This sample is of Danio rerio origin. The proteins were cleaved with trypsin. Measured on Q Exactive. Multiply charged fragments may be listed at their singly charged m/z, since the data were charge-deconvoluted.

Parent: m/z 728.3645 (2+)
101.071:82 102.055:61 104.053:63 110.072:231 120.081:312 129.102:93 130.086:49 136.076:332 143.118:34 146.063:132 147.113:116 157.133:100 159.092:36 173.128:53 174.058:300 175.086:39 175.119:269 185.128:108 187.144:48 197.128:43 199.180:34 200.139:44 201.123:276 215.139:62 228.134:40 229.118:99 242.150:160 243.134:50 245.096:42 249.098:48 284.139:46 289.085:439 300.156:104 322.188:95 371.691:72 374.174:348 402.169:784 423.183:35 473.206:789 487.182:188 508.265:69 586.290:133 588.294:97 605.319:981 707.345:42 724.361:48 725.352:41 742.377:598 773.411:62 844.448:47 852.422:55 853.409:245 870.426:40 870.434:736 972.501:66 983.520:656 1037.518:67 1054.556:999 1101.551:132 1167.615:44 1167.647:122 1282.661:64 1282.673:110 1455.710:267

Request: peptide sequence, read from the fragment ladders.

A precursor at m/z 728.3645 with charge 2+ means a neutral mass of 1454.714 Da.

Starting from water plus a proton (19.018), the y series reads from the C-terminus:
y1 175.119: +156.101 = R
y2 322.188: +147.069 = F
y3 508.265: +186.077 = W
y4 605.319: +97.054 = P
y5 742.377: +137.058 = H
y6 870.434: +128.057 = Q
y7 983.520: +113.086 = L/I
y8 1054.556: +71.036 = A
y9 1167.647: +113.091 = L/I
y10 1282.673: +115.026 = D
From the last y ion to the whole peptide (MH+): 173.05 = M with the terminal +42.01

b ladder from the N-terminus, baseline proton = 1.007:
b1 174.058: +173.051 = M with the terminal +42.01
b2 289.085: +115.027 = D
b3 402.169: +113.084 = L/I
b4 473.206: +71.037 = A
b5 586.290: +113.084 = L/I

The match is the peptide [+42.0106]-MDIAIQHPWFR. Its calculated mass is 1454.713 Da. The steps do not tell L from I, so the letters chosen there are not shown by the ladders.

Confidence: confident, 99%
Fragment assignments:
1054.56  y8
605.32  y4
473.21  b4
402.17  b3
870.43  y6
983.52  y7
742.38  y5
289.09  b2
374.17  a3
120.08  Imm-F
174.06  b1
201.12  internal DI-CO
175.12  y1
1455.71  p
853.41  y6-NH3
110.07  Imm-H
242.15  internal IQ
586.29  b5
146.06  a1
1167.65  y9
1282.67  y10
185.13  internal IA
300.16  internal DIA
157.13  internal IA-CO
229.12  internal DI
588.29  y4-NH3
322.19  y2
101.07  Imm-Q
371.69  y5++
508.27  y3
104.05  Imm-M
284.14  internal PW
725.35  y5-NH3
159.09  Imm-W